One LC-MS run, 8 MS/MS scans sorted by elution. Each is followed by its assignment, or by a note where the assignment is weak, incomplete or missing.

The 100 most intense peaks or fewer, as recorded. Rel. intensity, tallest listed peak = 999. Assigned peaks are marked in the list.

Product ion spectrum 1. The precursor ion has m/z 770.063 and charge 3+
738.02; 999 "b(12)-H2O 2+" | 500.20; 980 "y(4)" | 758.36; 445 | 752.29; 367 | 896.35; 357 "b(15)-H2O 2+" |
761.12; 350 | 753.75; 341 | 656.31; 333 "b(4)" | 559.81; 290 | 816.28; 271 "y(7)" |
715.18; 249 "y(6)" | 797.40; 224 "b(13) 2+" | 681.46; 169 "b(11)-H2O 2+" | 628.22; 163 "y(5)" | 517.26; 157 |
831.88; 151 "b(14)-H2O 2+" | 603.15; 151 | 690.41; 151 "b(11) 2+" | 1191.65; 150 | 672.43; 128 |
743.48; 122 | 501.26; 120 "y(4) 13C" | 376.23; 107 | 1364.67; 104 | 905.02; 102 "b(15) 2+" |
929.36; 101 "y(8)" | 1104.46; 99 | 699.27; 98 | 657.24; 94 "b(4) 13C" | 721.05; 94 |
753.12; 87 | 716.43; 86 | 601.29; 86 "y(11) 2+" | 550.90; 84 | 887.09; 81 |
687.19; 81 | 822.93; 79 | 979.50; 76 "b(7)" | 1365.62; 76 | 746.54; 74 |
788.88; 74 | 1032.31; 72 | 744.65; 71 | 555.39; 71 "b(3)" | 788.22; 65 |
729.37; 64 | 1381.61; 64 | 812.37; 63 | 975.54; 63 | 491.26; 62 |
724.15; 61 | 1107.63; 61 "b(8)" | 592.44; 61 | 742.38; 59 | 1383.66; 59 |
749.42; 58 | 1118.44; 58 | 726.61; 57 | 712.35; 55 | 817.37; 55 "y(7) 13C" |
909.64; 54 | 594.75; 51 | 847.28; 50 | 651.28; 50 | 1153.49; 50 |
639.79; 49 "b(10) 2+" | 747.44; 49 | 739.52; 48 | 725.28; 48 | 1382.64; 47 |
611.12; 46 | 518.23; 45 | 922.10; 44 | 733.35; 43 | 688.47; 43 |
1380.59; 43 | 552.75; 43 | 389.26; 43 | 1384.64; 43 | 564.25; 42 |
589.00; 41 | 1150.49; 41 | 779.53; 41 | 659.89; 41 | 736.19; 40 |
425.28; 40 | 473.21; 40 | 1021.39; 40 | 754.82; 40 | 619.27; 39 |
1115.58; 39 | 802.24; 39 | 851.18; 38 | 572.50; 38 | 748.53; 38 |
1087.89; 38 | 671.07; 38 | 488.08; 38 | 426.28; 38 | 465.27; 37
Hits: {"[+229.1629]-PVETPPEQNGTLTSQPNNR": "99%"}
Modifications: a TMT 6/10/11-plex tag on the N-terminus
Residues the ladder does not order: P1-E3, P5-E7, N9-G10, P16-R19

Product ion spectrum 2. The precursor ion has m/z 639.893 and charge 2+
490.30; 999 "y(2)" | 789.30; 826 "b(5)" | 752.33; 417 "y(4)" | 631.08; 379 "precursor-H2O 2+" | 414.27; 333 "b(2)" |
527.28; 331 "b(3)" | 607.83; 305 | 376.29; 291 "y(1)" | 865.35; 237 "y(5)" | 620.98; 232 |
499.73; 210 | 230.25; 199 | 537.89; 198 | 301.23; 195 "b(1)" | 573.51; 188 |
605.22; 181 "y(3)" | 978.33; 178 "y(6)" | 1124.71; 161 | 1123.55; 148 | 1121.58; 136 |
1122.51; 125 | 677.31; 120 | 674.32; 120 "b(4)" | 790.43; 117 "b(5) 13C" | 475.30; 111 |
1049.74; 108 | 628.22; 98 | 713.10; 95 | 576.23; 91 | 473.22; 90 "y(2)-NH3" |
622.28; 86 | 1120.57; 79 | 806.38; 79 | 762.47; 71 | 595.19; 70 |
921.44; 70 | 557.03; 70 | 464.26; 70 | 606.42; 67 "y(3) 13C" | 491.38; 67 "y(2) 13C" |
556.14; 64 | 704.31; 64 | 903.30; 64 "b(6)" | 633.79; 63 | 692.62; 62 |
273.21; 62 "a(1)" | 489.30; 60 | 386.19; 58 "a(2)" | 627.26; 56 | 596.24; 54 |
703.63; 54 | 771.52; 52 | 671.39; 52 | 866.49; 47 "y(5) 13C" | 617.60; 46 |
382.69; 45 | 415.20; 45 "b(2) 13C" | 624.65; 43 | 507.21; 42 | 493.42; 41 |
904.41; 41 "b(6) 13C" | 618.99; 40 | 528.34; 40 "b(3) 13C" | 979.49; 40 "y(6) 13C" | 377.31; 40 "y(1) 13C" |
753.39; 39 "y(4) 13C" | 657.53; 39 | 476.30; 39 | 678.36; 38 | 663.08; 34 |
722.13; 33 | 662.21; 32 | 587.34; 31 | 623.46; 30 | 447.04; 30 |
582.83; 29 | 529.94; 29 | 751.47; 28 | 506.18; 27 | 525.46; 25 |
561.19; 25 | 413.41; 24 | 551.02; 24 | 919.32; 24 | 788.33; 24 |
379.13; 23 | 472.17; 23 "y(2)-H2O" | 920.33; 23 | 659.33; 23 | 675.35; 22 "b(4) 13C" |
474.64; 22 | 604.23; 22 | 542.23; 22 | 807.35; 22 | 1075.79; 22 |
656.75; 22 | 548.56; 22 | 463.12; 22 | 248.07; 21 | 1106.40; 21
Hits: {"[+229.1629]-ALIFDNK[+229.1629]": "99%"}
Modifications: a TMT 6/10/11-plex tag on the N-terminus and a TMT 6/10/11-plex tag on K7
Residues the ladder does not order: none

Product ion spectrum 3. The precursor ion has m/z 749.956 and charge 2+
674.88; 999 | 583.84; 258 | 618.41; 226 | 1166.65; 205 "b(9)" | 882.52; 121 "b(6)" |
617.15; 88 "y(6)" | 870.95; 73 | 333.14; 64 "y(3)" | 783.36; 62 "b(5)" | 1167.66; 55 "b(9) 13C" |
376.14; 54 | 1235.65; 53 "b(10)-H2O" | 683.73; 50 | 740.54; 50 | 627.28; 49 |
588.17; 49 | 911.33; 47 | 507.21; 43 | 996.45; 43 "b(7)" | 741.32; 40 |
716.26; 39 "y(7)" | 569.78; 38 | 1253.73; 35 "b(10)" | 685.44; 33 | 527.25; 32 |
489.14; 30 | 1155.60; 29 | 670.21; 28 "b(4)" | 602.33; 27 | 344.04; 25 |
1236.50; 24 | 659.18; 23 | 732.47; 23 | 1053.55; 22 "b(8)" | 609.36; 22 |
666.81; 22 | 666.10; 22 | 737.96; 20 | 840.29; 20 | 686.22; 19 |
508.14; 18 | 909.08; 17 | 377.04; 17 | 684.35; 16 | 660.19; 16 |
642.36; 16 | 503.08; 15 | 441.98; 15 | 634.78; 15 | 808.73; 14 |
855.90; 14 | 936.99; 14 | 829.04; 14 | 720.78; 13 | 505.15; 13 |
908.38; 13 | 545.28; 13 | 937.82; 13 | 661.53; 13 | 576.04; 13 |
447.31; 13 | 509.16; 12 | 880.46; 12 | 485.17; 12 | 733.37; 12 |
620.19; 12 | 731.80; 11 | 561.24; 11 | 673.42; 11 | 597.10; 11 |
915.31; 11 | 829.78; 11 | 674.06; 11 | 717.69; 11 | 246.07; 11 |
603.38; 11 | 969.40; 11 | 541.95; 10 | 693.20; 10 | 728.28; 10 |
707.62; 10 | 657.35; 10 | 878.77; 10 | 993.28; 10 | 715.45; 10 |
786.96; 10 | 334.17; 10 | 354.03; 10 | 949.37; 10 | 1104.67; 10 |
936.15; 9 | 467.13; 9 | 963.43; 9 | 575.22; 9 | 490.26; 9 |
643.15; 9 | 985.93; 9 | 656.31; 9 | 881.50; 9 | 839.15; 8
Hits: {"[+229.1629]-VLDLIVNGISIN": "99%"}
Modifications: a TMT 6/10/11-plex tag on the N-terminus
Residues the ladder does not order: V1-L4, I11-N12

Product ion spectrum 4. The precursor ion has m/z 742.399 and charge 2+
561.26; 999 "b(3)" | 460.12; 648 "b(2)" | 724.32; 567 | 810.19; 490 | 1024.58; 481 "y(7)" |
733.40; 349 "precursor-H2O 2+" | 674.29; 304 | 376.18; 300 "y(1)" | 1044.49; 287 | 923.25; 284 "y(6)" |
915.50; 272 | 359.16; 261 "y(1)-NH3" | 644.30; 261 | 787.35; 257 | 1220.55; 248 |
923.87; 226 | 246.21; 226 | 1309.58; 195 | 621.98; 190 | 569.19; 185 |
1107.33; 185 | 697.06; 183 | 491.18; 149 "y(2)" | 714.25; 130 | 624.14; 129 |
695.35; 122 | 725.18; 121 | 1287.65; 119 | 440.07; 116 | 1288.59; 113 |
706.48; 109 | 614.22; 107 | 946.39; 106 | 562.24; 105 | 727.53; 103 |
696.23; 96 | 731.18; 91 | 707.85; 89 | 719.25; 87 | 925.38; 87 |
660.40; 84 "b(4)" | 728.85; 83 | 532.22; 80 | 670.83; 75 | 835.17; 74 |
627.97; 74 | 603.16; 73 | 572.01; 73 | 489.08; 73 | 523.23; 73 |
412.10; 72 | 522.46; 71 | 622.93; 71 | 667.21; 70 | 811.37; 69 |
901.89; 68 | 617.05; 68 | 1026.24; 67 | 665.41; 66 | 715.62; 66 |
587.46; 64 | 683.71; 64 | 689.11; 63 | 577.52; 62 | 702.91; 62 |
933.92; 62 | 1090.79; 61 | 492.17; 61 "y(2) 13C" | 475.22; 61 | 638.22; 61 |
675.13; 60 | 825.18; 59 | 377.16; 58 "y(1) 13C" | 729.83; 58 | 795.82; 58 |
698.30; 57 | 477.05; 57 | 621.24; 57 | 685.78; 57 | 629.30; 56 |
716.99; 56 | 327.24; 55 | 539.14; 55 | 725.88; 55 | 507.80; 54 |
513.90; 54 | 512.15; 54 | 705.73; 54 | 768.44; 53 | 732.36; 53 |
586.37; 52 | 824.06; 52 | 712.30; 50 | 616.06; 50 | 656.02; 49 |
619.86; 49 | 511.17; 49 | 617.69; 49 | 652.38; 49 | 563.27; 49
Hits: {"[+229.1629]-MVTVM[+15.9949]DADK[+229.1629]": "98%"}
Modifications: a TMT 6/10/11-plex tag on the N-terminus, oxidation on M5 and a TMT 6/10/11-plex tag on K9
Residues the ladder does not order: M1-V2, M5-A7

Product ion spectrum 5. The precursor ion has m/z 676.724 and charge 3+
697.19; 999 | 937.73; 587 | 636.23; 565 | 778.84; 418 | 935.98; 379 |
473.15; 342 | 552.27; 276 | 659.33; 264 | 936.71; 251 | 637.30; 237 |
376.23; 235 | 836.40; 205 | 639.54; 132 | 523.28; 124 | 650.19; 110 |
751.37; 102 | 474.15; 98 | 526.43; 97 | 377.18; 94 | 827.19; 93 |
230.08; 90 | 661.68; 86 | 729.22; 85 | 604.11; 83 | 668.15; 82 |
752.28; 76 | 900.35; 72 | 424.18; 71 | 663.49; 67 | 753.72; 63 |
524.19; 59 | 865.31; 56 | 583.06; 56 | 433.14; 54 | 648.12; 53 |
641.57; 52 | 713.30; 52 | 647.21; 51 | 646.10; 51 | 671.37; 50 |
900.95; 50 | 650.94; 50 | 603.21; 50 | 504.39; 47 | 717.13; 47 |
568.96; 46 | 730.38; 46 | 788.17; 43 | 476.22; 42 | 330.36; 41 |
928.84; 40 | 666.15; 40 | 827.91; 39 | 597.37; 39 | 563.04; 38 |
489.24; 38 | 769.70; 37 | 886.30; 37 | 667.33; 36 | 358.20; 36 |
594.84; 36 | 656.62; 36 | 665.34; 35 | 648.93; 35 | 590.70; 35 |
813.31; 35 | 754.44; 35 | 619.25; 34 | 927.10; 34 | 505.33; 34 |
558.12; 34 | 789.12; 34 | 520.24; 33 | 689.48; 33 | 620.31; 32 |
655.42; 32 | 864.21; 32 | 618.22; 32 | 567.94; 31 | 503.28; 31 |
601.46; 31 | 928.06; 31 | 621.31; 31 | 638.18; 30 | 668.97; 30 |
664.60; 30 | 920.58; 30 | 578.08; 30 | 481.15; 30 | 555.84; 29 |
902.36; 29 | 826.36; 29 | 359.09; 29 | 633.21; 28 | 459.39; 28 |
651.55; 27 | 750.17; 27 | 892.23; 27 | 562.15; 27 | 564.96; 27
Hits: unknown

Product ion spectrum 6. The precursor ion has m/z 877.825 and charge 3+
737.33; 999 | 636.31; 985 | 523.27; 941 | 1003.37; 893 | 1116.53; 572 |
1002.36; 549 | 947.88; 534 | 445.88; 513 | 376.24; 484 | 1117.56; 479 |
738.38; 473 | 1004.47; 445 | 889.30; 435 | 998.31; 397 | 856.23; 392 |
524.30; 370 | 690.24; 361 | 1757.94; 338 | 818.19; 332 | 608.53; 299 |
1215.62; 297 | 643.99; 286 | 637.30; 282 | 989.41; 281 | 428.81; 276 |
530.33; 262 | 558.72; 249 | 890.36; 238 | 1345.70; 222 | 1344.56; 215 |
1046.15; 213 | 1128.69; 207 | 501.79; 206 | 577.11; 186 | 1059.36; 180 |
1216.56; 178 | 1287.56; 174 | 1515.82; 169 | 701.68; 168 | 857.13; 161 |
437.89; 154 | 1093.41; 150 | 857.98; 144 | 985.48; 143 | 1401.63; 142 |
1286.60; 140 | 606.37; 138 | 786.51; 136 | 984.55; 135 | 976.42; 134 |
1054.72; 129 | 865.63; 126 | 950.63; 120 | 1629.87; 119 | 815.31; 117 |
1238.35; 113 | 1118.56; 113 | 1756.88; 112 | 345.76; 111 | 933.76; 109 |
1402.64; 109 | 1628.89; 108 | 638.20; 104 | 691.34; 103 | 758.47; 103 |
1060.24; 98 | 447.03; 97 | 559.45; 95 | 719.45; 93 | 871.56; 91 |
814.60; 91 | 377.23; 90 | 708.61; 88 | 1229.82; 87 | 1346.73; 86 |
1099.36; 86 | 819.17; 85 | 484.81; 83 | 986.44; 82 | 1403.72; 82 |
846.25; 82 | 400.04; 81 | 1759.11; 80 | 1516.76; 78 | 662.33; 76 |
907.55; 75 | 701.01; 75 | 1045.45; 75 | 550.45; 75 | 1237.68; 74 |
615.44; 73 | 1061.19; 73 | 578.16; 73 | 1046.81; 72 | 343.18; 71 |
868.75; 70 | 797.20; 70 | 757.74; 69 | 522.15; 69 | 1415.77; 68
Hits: unidentified

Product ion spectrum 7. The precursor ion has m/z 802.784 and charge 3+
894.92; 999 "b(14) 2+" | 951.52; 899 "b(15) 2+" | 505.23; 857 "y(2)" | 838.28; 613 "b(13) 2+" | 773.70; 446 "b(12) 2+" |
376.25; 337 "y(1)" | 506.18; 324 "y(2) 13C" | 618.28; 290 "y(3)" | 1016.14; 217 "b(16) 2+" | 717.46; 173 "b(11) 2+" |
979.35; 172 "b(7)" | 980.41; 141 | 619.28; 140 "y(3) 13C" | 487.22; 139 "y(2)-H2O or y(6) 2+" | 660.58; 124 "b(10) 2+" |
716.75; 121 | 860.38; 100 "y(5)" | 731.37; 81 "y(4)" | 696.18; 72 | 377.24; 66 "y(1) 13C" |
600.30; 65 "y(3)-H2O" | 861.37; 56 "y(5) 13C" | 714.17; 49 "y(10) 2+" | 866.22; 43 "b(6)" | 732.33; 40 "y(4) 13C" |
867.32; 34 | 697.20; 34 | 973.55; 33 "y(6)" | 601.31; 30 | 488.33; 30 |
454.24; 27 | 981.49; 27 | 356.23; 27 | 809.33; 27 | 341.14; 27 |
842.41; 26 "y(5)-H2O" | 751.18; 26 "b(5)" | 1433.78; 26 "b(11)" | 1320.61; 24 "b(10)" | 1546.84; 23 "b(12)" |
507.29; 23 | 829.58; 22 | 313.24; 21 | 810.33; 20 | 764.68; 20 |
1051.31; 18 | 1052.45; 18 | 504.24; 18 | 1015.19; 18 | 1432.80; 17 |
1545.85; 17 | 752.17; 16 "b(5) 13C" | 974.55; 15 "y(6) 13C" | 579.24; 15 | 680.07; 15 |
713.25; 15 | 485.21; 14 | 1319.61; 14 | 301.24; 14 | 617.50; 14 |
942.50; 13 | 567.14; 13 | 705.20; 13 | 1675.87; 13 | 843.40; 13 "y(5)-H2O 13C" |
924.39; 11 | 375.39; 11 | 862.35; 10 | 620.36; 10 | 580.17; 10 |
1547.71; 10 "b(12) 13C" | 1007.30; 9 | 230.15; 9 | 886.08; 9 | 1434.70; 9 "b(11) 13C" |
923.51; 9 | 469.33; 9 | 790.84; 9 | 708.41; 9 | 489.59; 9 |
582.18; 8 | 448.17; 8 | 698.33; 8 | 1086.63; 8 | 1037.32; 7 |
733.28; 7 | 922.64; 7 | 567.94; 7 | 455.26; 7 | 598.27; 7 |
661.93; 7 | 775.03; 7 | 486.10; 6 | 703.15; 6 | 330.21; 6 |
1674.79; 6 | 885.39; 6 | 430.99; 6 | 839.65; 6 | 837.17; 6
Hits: {"[+229.1629]-AFMTADLPN[+0.9840]ELIELLEK[+229.1629]": "80%", "something unlisted": "20%"}

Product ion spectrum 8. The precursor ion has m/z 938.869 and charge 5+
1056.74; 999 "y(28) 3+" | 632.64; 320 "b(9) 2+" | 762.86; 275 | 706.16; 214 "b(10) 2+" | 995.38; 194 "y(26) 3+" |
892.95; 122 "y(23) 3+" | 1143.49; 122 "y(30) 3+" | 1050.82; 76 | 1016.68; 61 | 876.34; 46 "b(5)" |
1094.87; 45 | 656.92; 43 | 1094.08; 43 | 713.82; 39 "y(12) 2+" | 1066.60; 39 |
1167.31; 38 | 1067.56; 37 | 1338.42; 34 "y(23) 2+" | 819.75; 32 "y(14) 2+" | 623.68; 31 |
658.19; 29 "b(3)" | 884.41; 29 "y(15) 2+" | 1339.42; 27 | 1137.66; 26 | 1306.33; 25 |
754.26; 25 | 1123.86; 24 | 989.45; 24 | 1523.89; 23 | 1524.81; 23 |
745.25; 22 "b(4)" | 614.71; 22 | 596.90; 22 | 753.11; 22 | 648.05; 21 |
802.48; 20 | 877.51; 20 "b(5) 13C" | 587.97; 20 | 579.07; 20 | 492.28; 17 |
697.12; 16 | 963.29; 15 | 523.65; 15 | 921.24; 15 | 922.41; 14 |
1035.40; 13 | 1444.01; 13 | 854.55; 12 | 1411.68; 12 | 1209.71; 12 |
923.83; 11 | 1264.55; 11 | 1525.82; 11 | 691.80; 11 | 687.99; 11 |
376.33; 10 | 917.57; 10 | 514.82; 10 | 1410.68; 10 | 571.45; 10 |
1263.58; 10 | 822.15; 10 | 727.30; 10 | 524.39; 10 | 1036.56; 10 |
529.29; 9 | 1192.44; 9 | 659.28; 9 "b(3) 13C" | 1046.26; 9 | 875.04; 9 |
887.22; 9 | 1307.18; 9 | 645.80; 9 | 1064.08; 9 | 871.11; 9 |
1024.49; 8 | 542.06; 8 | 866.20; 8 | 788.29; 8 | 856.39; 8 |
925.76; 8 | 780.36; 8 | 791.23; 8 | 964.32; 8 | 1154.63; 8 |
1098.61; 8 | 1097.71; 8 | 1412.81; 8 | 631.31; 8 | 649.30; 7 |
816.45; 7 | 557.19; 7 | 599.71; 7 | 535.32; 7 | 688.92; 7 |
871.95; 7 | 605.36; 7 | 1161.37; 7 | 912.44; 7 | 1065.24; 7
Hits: {"[+229.1629]-LWESMSTQAFLPSPPLPSDMLTYTELVLDDQGQLVHMN[+0.9840]R": "60%", "[+229.1629]-LWESMSTQAFLPSPPLPSDMLTYTELVLDDQ[+0.9840]GQLVHMNR": "10%", "[+229.1629]-LWESMSTQAFLPSPPLPSDMLTYTELVLDDQGQ[+0.9840]LVHMNR": "10%", "something unlisted": "20%"}
The peaks do not settle the modification site.

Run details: Biological source: Homo sapiens. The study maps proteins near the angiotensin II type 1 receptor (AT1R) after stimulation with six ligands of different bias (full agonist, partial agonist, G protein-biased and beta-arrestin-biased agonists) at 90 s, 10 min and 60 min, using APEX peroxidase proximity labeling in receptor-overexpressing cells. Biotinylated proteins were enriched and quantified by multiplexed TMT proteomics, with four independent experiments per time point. Experimental condition: material: cells (streptavidin-enriched proximity-labeled proteins); genotype: doxycycline-inducible AT1R-APEX overexpression; extract: biotin-streptavidin enrichment; method: TMT multiplexed labeling, Orbitrap. Digestion of the proteins employed trypsin. The experiment used CID for fragmentation. Fragment m/z values are accurate only to about 0.5.